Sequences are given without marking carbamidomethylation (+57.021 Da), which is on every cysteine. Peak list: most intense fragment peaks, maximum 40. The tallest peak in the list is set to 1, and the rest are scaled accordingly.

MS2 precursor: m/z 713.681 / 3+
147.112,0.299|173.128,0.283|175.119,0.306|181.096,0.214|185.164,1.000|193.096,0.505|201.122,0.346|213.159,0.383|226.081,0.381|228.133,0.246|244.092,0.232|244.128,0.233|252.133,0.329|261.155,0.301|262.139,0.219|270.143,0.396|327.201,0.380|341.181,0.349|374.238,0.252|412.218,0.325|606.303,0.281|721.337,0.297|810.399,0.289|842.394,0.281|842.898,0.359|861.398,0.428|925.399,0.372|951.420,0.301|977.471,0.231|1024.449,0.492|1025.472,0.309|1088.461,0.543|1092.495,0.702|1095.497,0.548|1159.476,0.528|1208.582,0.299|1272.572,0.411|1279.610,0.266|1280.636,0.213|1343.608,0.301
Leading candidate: VINEPTAAALAYGM[+15.9949]DKSEDK
Confidence: secure
Other candidates: none in contention
Mods: oxidation on M14
Chemical formula: C91H147N23O34S
Theoretical neutral mass: 2138.0202 Da
Matched intensity: 64%
Cleavages seen: 12 of 19
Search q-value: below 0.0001
Protein's organism: Mytilus edulis
Neutral mass: 2138.021 Da
What each peak is: y1 at 147.112, a2 at 185.164, b2 at 213.159, y2-H2O at 244.128, internal PTA-H2O at 252.133, y2 at 262.139, internal PTA at 270.143, b3 at 327.201, internal PTAA at 341.181, internal PTAAA at 412.218, y5 at 606.303, y6 at 721.337, y16-CH4SO++ at 810.399, y16++ at 842.394, y16++ isotope at 842.898, y8 at 925.399, y9-CH4SO at 1024.449, y9 at 1088.461, y10-CH4SO at 1095.497, y10 at 1159.476, y11-CH4SO at 1208.582, y11 at 1272.572, y12-CH4SO at 1279.610, y12 at 1343.608

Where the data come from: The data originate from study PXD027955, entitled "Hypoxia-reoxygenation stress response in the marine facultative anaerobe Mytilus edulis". Sample from Mytilus edulis. Conditions of this sample: material: digestive gland mitochondria; extract: phosphoprotein enrichment; treatment: hypoxia-reoxygenation (10 min anoxia, 15 min reoxygenation). Proteolytic enzyme: trypsin. The spectra were recorded on Q Exactive.